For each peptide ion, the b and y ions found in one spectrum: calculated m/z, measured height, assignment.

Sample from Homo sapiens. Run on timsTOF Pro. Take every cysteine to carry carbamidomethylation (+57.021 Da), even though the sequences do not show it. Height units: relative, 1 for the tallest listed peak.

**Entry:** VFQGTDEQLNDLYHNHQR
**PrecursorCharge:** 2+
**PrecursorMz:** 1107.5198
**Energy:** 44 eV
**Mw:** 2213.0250
# m/z  Abundance  annotation
303.178  0.69  y2
375.203  0.74  b3
440.236  0.30  y3
554.279  0.65  y4
691.338  0.85  y5
777.341  1.00  b7
854.402  0.19  y6
905.400  0.56  b8
967.486  0.37  y7
1018.484  0.57  b9
1309.640  0.20  y10

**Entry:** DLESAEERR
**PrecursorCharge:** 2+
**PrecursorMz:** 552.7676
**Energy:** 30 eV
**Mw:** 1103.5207
# m/z  Abundance  annotation
229.118  0.23  b2
331.220  1.00  y2
358.161  0.10  b3
460.263  0.42  y3
589.305  0.13  y4
660.342  0.26  y5
747.374  0.11  y6
774.315  0.48  b7
876.417  0.10  y7
930.416  0.33  b8

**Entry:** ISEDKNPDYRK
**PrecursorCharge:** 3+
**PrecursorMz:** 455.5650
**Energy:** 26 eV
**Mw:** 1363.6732
# m/z  Abundance  annotation
303.214  0.18  y2
339.682  0.25  y5++
396.704  0.41  y6++
460.751  0.21  y7++
466.277  1.00  y3
518.265  0.14  y8++
581.304  0.18  y4
582.786  0.47  y9++
609.791  0.56  b10++
626.302  0.61  y10++
678.357  0.98  y5
687.331  0.13  b6
784.384  0.21  b7
792.400  0.50  y6
920.495  0.24  y7
1035.522  0.06  y8

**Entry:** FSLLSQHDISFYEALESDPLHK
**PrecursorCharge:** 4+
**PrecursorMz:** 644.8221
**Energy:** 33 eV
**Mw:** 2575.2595
# m/z  Abundance  annotation
235.108  0.48  b2
247.658  0.23  y4++
284.172  0.55  y2
348.192  0.11  b3
397.256  0.27  y3
413.209  0.28  y7++
461.276  0.35  b4
464.730  0.28  b8++
469.751  0.22  y8++
494.309  0.72  y4
505.269  0.23  y9++
548.308  0.37  b5
569.791  0.23  y10++
609.336  0.25  y5
638.322  0.31  b11++
651.322  0.26  y11++
676.366  0.27  b6
696.367  1.00  y6
719.854  0.17  b12++
768.372  0.20  y13++
784.375  0.14  b13++
825.410  0.54  y7
876.436  0.16  b15++
928.452  0.09  b8
938.494  0.24  y8
950.957  0.12  y16++
1009.531  0.24  y9
1041.536  0.17  b9
1128.568  0.22  b10
1138.574  0.26  y10
1171.587  0.20  y20++
1275.637  0.11  b11

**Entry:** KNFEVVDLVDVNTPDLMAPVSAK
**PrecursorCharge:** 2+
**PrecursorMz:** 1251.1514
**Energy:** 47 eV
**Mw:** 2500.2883
# m/z  Abundance  annotation
501.303  0.20  y5
519.256  0.96  b4
572.340  0.63  y6
618.325  0.22  b5
717.393  1.00  b6
816.465  0.47  y8
945.504  0.92  b8
1028.544  1.00  y10
1044.572  0.24  b9
1129.592  0.53  y11
1159.599  0.45  b10
1243.635  0.90  y12
1258.668  0.94  b11

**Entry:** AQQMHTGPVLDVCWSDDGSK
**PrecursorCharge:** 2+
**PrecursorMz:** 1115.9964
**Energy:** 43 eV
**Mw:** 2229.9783
# m/z  Abundance  annotation
291.166  1.00  y3
406.193  0.62  y4
459.202  0.15  b4
608.252  0.91  y6
754.330  0.17  b7
794.332  0.15  y7
1168.458  0.30  y10

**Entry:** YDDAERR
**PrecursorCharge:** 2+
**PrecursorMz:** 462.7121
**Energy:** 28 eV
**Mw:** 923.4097
# m/z  Abundance  annotation
279.098  0.53  b2
331.220  1.00  y2
394.124  0.50  b3
460.263  0.11  y3
465.162  0.21  b4
531.300  0.46  y4
646.327  0.21  y5
750.305  0.97  b6
761.354  0.40  y6

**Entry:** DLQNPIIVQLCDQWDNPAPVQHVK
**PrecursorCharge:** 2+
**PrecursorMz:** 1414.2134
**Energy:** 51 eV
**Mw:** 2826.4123
# m/z  Abundance  annotation
471.220  0.57  b4
568.273  1.00  b5
707.420  0.22  y6
893.509  0.45  b8
989.553  0.88  y9